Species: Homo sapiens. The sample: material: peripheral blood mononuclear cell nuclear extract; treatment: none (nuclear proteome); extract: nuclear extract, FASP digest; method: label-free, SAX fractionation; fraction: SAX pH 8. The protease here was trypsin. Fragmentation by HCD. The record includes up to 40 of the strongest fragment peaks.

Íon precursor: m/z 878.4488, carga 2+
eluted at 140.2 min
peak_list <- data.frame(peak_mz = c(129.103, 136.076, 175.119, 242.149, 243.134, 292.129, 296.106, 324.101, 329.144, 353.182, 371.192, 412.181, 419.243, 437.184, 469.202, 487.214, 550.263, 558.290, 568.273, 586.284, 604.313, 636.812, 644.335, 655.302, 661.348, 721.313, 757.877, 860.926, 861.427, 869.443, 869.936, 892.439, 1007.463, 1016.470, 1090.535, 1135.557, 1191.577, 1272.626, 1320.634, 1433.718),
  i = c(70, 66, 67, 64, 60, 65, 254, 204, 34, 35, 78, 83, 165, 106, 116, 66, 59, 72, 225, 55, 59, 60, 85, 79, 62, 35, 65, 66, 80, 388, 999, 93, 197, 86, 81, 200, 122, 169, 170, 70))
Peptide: QLELHKDQMVDIMR [99%]
Molecular formula: C74H126N22O23S2 | Bonds covered: 8 of 13 | Order taken from the database: Q1-L2, Q8-D11, I12-M13
Peak identities:
- 869.94: precursor-17(2+)
- 869.44: precursor-18(2+)
- 1135.56: y9
- 1007.46: y8
- 1320.63: b11-17
- 1272.63: y10
- 419.24: y3
- 892.44: y7
- 371.19: b3
- 1433.72: b12-17
- 175.12: y1
- 757.88: y12(2+)
- 242.15: b2
- 636.81: y10(2+)
- 243.13: LE internal
- 604.31: b5-17
- 353.18: b3-18
Further peaks fit a co-eluting peptide: C[+57.0215]YIETSNLDGETNLK (2+, m/z 878.91): b2 324.10, b3 437.18, y6 661.35, y10 1090.54, y11 1191.58